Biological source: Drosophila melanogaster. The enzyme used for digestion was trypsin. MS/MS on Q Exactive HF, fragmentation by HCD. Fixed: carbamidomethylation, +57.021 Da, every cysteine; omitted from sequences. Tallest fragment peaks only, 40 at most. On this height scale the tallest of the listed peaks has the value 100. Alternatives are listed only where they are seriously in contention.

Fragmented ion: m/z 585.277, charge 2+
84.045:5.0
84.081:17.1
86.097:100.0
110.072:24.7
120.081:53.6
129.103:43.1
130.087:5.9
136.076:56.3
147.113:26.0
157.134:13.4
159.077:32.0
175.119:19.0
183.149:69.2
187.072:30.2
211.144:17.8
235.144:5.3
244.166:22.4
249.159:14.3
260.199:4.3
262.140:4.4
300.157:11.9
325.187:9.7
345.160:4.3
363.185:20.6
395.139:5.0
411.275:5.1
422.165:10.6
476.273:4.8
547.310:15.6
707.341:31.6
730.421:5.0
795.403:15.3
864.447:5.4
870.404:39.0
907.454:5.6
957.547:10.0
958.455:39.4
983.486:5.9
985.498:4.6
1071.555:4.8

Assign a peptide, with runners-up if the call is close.
DALYCALTDK
Conf.: 99%
Also possible: n/a

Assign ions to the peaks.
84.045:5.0 ?
84.081:17.1 immonium K-17
86.097:100.0 immonium L/I
110.072:24.7 ?
120.081:53.6 ?
129.103:43.1 y(1)-18
130.087:5.9 y(1)-17
136.076:56.3 immonium Y
147.113:26.0 y(1)
157.134:13.4 ?
159.077:32.0 a(2)
175.119:19.0 ?
183.149:69.2 ?
187.072:30.2 b(2)
211.144:17.8 ?
235.144:5.3 ?
244.166:22.4 ?
249.159:14.3 ?
260.199:4.3 ?
262.140:4.4 y(2)
300.157:11.9 b(3)
325.187:9.7 ?
345.160:4.3 internal CAL
363.185:20.6 y(3)
395.139:5.0 internal YCA
411.275:5.1 ?
422.165:10.6 ?
476.273:4.8 y(4)
547.310:15.6 y(5)
707.341:31.6 y(6)
730.421:5.0 ?
795.403:15.3 ?
864.447:5.4 ?
870.404:39.0 y(7)
907.454:5.6 ?
957.547:10.0 ?
958.455:39.4 ?
983.486:5.9 y(8)
985.498:4.6 ?
1071.555:4.8 ?

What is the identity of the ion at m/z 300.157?
The peak at m/z 300.157 comes from b(3), that is, the first 3 residues (DAL), charge 1+.

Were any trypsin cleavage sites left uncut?
None were missed.

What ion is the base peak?
m/z: 86.097 | Ion: immonium L/I | Description: the immonium ion of leucine or isoleucine